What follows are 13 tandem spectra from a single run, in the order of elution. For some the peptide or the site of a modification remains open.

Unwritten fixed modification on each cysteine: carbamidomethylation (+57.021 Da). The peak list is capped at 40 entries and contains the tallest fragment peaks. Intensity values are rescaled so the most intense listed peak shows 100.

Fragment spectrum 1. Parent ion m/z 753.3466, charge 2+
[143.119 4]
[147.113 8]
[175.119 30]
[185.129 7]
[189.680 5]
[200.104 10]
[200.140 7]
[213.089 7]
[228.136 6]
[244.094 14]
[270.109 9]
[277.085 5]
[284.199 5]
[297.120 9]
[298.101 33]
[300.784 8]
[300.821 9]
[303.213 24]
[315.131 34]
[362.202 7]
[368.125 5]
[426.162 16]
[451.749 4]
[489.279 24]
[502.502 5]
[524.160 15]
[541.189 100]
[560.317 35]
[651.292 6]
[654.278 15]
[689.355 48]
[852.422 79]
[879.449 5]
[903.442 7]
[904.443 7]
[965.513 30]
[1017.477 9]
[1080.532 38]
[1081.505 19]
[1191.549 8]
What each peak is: 175.119 y1; 200.104 internal-AQ; 244.094 internal-QD; 270.109 a3; 298.101 b3; 303.213 y2; 315.131 internal-DAQ; 426.162 b4; 489.279 y4; 524.160 b5-17; 541.189 b5; 560.317 y5; 654.278 b6; 689.355 y6; 852.422 y7; 965.513 y8; 1080.532 y9; 1191.549 y10-17
Best match: [-17.0265]-QDAQDLYEAGEKR
Confidence in the match: 0.99
Molecular formula: C63H96N18O25
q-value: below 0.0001
Species: Rattus norvegicus

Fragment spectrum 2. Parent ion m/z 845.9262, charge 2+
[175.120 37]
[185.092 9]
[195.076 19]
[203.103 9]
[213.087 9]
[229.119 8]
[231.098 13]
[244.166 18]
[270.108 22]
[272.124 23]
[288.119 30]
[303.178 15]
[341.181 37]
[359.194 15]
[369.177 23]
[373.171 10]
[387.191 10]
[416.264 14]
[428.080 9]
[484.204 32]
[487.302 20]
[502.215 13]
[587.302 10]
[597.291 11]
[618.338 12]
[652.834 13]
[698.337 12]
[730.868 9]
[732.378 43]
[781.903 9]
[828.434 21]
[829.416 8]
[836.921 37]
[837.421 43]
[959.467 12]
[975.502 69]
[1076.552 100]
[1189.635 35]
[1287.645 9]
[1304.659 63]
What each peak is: 175.120 y1; 203.103 a2; 213.087 b2-18; 229.119 internal-DL; 231.098 b2; 270.108 b3-18; 272.124 internal-GVD; 288.119 b3; 303.178 y2; 359.194 a4; 369.177 b4-18; 373.171 internal-TGVD; 387.191 b4; 416.264 y3; 484.204 b5-18; 487.302 y4; 502.215 b5; 597.291 b6-18; 618.338 y5; 652.834 y11^2+; 698.337 b7-18; 732.378 y6; 836.921 p-18^2+; 837.421 p-17^2+; 959.467 b9; 975.502 y8; 1076.552 y9; 1189.635 y10; 1287.645 y11-17; 1304.659 y11
Best match: ETGVDLTKDNMALQR
Confidence in the match: 0.99
Molecular formula: C69H119N21O26S
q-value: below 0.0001
Species: Rattus norvegicus

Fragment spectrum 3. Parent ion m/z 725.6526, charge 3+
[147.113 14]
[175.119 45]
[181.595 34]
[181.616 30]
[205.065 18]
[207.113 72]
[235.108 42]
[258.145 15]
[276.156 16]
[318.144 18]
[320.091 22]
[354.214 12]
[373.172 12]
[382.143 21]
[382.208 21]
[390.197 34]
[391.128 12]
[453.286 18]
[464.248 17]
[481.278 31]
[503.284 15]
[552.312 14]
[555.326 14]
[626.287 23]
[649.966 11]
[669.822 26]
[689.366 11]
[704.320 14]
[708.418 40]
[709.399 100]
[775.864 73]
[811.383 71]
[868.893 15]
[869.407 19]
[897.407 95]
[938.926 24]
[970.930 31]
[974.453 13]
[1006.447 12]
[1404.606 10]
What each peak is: 147.113 y1; 205.065 internal-M[+15.9949]G; 207.113 a2; 235.108 b2; 258.145 y2-18; 276.156 y2; 318.144 b3-64; 320.091 internal-M[+15.9949]GD; 373.172 y3-17; 382.143 b3; 390.197 y3; 391.128 internal-AM[+15.9949]GD; 503.284 y4; 669.822 y10^2+; 689.366 y5; 704.320 p-64^3+; 775.864 y12^2+; 811.383 y13^2+; 868.893 y14^2+; 897.407 y15^2+; 938.926 y16-64^2+; 970.930 y16^2+; 1006.447 y17^2+
Best match: YAM[+15.9949]GDAPDYDRSQWLNEK
Confidence in the match: 0.99
Molecular formula: C94H135N25O33S
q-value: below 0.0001

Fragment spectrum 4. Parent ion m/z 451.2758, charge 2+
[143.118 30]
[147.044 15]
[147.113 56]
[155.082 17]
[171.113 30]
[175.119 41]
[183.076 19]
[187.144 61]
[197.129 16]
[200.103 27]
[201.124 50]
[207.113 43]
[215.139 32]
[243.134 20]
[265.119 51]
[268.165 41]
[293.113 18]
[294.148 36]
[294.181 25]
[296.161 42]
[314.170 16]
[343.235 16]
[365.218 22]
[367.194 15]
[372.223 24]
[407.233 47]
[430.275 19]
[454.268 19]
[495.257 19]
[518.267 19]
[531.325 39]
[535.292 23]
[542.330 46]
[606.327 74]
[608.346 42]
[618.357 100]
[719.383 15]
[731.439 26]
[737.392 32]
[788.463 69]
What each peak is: 143.118 a2; 171.113 b2; 175.119 y1; 430.275 y4; 454.268 b5-18; 531.325 y5; 618.357 y6; 731.439 y7; 788.463 y8
Best match: LGLSTAIAR
Confidence in the match: 0.99
Molecular formula: C39H72N12O12
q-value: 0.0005
Species: Rattus norvegicus

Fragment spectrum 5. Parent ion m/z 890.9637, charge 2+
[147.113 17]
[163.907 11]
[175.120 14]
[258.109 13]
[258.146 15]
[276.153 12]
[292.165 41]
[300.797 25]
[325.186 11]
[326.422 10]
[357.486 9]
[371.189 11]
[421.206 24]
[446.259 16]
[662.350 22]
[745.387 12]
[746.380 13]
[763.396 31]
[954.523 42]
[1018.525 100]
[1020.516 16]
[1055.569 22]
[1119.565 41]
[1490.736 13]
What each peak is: 147.113 y1; 258.109 internal-EQ; 258.146 y2-18; 276.153 y2; 292.165 b2; 371.189 internal-EQL; 421.206 b3; 446.259 y4; 662.350 b5; 745.387 y13^2+; 746.380 b6-17; 763.396 b6; 954.523 y9-64; 1018.525 y9; 1055.569 y10-64; 1119.565 y10
Best match: YKEQLTPSQLM[+15.9949]GLEK
Confidence in the match: 0.99
Molecular formula: C78H129N19O26S
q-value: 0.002
Species: Rattus norvegicus

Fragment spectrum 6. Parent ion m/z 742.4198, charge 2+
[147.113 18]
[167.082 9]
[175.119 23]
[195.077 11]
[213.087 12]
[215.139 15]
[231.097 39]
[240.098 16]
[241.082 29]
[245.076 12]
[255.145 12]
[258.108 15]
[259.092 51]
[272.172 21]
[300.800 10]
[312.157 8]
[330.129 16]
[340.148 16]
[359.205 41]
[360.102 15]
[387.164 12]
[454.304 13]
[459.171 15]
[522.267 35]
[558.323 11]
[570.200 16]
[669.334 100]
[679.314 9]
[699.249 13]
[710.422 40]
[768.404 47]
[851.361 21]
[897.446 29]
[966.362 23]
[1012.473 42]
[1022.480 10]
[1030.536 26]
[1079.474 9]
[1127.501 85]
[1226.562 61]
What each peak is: 147.113 y1; 454.304 y4; 710.422 p-64^2+; 1030.536 b9
Best match: LREM[+15.9949]LNISGPPLK
Confidence in the match: 0.60

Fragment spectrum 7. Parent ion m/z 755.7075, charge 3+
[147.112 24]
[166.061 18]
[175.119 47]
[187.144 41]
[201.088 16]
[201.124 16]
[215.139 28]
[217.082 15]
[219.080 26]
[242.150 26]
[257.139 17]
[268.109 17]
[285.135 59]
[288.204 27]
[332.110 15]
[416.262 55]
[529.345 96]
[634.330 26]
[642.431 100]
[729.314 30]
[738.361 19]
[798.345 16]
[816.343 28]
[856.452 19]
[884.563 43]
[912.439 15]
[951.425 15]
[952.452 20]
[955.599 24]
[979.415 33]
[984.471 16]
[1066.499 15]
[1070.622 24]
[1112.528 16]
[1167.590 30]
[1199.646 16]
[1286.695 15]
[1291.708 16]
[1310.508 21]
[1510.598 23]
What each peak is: 175.119 y1; 201.088 internal-AE; 217.082 internal-SE; 242.150 internal-LQ; 288.204 y2; 332.110 internal-SED; 416.262 y3; 529.345 y4; 642.431 y5; 729.314 b7; 798.345 b8-18; 816.343 b8; 884.563 y7; 955.599 y8; 979.415 b9; 1070.622 y9; 1286.695 y11; 1310.508 b12; 1510.598 b14
Best match: GRDPTSDSYSEDAELLLQIR
Confidence in the match: 0.99
Molecular formula: C95H153N27O37
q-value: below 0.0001
Species: Rattus norvegicus

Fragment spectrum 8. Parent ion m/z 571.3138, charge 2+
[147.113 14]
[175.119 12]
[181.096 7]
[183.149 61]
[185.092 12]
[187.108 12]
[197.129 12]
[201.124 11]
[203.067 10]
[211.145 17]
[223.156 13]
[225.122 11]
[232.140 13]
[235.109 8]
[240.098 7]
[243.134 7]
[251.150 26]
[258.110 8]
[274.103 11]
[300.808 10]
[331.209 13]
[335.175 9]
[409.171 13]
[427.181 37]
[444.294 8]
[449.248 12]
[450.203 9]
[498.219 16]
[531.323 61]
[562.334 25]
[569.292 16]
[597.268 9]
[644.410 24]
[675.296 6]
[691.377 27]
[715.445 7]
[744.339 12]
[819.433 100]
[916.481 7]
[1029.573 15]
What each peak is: 175.119 y1; 197.129 a2; 225.122 b2; 232.140 y2; 274.103 internal-SDA; 331.209 y3; 409.171 b4-18; 427.181 b4; 444.294 y4; 498.219 b5; 531.323 y5; 644.410 y6; 715.445 y7
Best match: [-17.0265]-QLSDAISIVGR
Confidence in the match: 0.99
Molecular formula: C49H84N14O17
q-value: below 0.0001
Species: Rattus norvegicus
Further peaks fit a co-eluting peptide: DPPHNNFFFFDGMK (3+), giving 147.113 y1; 335.175 y3; 450.203 y4; 597.268 y5; 744.339 y6

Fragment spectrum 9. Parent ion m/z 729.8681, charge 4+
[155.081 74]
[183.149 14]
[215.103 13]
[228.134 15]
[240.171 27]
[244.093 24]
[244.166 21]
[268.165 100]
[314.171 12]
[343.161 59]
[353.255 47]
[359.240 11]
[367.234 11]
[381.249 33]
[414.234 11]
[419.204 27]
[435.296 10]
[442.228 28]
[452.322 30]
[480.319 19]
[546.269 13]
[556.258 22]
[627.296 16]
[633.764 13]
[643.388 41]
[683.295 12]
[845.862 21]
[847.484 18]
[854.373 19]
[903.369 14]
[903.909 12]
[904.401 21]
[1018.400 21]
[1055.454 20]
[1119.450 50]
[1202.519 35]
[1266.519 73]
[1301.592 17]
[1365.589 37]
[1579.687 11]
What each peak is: 359.240 y3; 643.388 y6; 847.484 y8
Best match: [-17.0265]-QVVSHLHDKYVFITGCDSGFGNLLAR
Confidence in the match: 0.60

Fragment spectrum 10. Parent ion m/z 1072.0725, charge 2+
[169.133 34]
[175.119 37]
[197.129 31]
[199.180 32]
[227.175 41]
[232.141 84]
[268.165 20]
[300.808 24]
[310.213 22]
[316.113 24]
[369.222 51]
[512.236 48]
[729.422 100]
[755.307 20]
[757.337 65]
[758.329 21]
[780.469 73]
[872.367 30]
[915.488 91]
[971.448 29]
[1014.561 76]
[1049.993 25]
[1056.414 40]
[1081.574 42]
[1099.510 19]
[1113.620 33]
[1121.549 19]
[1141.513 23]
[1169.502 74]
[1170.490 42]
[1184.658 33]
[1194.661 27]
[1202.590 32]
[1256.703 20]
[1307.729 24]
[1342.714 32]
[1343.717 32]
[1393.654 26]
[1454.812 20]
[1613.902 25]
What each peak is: 175.119 y1; 369.222 y3; 780.469 y7; 1081.574 y9; 1194.661 y10; 1307.729 y11; 1454.812 y12
Best match: VVACTSAFLLWDPSKVPPR
Confidence in the match: 0.90
Molecular formula: C99H155N25O26S
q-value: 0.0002
Species: Rattus norvegicus

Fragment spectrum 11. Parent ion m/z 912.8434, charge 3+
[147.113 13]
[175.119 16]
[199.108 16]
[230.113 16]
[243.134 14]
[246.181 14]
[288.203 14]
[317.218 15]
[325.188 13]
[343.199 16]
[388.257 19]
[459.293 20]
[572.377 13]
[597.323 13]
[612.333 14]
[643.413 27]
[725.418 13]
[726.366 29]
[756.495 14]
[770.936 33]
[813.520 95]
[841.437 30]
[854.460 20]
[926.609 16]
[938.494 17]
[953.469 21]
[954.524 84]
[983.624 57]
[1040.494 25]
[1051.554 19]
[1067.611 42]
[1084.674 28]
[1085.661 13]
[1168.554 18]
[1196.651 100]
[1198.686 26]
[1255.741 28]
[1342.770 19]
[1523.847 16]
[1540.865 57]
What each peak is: 147.113 y1; 199.108 internal-PT; 230.113 b3; 243.134 internal-IE; 246.181 y2; 317.218 y3; 325.188 b4-18; 343.199 b4; 388.257 y4; 459.293 y5; 572.377 y6; 597.323 internal-PGDTII; 643.413 y7; 756.495 y8; 770.936 y17^2+; 813.520 y9; 841.437 b9; 926.609 y10; 954.524 b10; 983.624 y11; 1067.611 b11; 1084.674 y12; 1196.651 b12; 1255.741 y14; 1342.770 y15; 1523.847 y17-17; 1540.865 y17
Best match: AGTLKPGDTIIEPTSGNTGIGLALAAAVK
Confidence in the match: 0.99
Molecular formula: C120H206N32O40
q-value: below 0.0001
Species: Rattus norvegicus

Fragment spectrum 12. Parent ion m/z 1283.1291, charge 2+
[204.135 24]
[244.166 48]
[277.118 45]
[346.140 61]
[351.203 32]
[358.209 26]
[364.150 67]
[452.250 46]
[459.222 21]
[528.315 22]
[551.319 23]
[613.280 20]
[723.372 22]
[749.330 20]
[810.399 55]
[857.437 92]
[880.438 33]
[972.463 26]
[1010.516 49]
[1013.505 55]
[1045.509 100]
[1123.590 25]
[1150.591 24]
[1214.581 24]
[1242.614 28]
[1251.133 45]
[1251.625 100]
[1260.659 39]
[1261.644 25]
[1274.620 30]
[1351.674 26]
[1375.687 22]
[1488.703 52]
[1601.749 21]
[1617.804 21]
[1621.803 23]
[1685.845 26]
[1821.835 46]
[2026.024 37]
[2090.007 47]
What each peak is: 244.166 y2; 358.209 y3; 528.315 y5; 749.330 b7-18; 880.438 b8; 1010.516 y9; 1150.591 y11-64; 1214.581 y11; 1251.133 p-64^2+; 1251.625 p-64^2+ 13C; 1274.620 p-17^2+; 1351.674 b12; 1685.845 y15
Best match: TPGTWSHITEQIGM[+15.9949]FSFTGLNPK
Confidence in the match: 0.90
Molecular formula: C116H173N29O35S
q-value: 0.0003
Species: Rattus norvegicus

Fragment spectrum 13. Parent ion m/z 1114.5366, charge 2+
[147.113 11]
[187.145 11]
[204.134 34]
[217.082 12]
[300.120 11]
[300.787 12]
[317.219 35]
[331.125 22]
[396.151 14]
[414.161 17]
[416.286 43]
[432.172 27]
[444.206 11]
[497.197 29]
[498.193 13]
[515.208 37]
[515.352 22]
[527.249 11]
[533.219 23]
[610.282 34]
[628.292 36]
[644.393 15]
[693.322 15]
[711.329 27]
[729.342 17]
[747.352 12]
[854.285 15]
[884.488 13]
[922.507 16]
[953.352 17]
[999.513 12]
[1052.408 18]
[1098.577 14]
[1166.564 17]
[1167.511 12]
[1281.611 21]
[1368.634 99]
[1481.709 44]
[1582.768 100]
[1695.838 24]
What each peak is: 147.113 y1; 204.134 y2; 217.082 internal-DT; 317.219 y3; 331.125 b4; 414.161 b5-18; 416.286 y4; 432.172 b5; 515.208 b6-18; 515.352 y5; 533.219 b6; 628.292 b7-18; 644.393 y6; 729.342 b8-18; 747.352 b8; 922.507 y8; 1166.564 y10; 1281.611 y11; 1368.634 y12; 1481.709 y13; 1582.768 y14; 1695.838 y15
Best match: GSADTTITISDEDFMEVVLGK
Confidence in the match: 0.99
Molecular formula: C95H154N22O37S
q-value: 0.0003
Species: Rattus norvegicus

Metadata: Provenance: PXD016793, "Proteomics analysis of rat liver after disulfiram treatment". The sample under study is from Rattus norvegicus. The sample: strain: Sprague-Dawley; material: liver; treatment: disulfiram; dose: 100 mg/kg body weight; medium: standard diet; time: 12 weeks. The protein sample was treated with trypsin for digestion. Spectra were recorded on Q Exactive using HCD fragmentation.